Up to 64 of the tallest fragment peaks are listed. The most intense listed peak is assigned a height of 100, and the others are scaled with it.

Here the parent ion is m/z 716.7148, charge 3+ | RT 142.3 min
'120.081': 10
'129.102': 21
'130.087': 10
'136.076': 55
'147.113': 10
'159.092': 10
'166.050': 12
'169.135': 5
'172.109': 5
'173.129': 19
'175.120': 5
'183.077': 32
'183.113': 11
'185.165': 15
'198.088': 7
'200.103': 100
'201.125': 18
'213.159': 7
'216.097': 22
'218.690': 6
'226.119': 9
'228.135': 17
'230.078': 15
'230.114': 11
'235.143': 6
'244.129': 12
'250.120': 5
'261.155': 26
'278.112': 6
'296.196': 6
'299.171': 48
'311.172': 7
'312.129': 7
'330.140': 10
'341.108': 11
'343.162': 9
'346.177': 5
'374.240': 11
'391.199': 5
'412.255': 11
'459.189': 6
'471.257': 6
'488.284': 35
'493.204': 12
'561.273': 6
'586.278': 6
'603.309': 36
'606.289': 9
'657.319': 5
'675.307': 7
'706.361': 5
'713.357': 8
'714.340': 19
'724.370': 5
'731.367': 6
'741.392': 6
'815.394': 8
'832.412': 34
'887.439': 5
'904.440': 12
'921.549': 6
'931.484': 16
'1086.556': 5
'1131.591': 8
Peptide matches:
1) AQVINTNYLSLVTQN(deam)NLNK (95%)
Precursor mass error: +0.2 ppm
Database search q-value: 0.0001
Observed mass: 2147.123 Da
Order not fixed by the main ion series: A1-Q2, N5-N7, Y8-L9, S10-L11
Ion assignments:
* 147.113 = y_1
* 261.155 = y_2
* 374.240 = y_3
* 488.284 = y_4
* 603.309 = y_5
* 731.367 = y_6
* 832.412 = y_7
* 931.484 = y_8
* 1131.591 = y_10
* 200.103 = b_2
* 299.171 = b_3
* 412.255 = b_4
* 741.392 = b_7
* 129.102 = y_1-H2O
* 130.087 = y_1-NH3
* 244.129 = y_2-NH3
* 471.257 = y_4-NH3
* 586.278 = y_5-NH3
* 714.340 = y_6-NH3
* 815.394 = y_7-NH3
* 183.077 = b_2-NH3
* 1086.556 = b_10-H2O
* 172.109 = a_2
* 173.129 = internal LS-CO
* 183.113 = internal LS-H2O
* 185.165 = internal VI-CO
* 198.088 = internal NT-H2O
* 201.125 = internal LS
* 213.159 = internal VI
* 216.097 = internal NT
* 228.135 = internal QV
* 230.078 = internal N(deam)N
* 230.114 = internal TQ
* 250.120 = internal NY-CO
* 278.112 = internal NY
* 312.129 = internal NTN-H2O
* 330.140 = internal NTN
* 343.162 = internal N(deam)NL
* 391.199 = internal NYL
* 493.204 = internal NTNY
* 136.076 = imm Y

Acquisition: Organisms in this study: Candida albicans and Proteus mirabilis HI4320. Conditions of this sample: strain: HI4320; medium: KBM cell culture medium; treatment: none (unconditioned medium); time: 5 h. Digestion: trypsin. Acquisition instrument: Q Exactive HF.